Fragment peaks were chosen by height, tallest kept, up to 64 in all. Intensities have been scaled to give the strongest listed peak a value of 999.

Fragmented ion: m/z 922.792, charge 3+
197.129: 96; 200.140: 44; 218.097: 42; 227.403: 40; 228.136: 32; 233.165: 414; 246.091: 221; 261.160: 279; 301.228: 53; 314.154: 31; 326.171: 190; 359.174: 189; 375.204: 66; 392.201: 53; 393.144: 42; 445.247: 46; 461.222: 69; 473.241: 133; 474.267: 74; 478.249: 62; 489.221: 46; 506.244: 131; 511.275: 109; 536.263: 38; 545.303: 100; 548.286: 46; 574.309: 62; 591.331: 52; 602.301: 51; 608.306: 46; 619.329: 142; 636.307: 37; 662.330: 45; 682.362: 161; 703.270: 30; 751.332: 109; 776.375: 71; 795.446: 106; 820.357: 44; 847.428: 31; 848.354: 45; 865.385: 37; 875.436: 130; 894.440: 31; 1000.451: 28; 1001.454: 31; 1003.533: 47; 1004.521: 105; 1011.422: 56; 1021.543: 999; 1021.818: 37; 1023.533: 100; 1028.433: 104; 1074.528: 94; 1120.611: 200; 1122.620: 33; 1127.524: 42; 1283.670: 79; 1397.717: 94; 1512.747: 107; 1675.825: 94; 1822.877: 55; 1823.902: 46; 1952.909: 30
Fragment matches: y4+ at 474.267, y5+ +A at 545.303, y6+ +H at 682.362, y7+ +L at 795.446, y9+ +PE at 1021.543, y9++ at 511.275, y10+ +V at 1120.611, y11+ +Y at 1283.670, y12+ +N at 1397.717, y13+ +D at 1512.747, y15+ +FY at 1822.877, y18++ +PVE at 1074.528, b2+ +FI at 261.160, b3+ +M at 392.201, b4+ +N at 506.244, b5+ +L at 619.329, y9-H2O+ at 1003.533, y9-NH3+ at 1004.521, b4-NH3+ at 489.221, b5-NH3+ at 602.301, a2+ at 233.165, a4+ at 478.249, a5+ at 591.331, internal-PV at 197.129, internal-NL-CO at 200.140, internal-MN-CO at 218.097, internal-NL at 228.136, internal-MN at 246.091, internal-PVE at 326.171, internal-IMN at 359.174, internal-YDN at 393.144, internal-PVEF at 473.241, internal-PELHA at 548.286, internal-PVEFY at 636.307, internal-PELHAN at 662.330, internal-PVEFYD at 751.332
Rank 1: FIMNLPVEFYDNYVPELHANNVK
ID confidence: very high
Modified residues: none
Theoretical neutral mass: 2765.3523 Da
Intensity explained: 76%
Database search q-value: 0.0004
Source protein: Isoprenyl transferase (uppS, Q97SR4)
Residues: 86-108
Measured neutral mass: 2765.354 Da
Order not fixed by the main ion series: F1-I2, P6-E8, F9-Y10, P15-E16, N20-K23

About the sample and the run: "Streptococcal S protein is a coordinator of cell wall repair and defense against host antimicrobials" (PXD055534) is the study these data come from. Organism of origin: Streptococcus pneumoniae D39. Sample conditions: strain: D39; material: cell lysate; medium: C+Y medium; time: exponential phase (OD600 0.2); extract: GFP-Trap pull-down. Protein cleavage by trypsin. Source instrument: Orbitrap Exploris 480.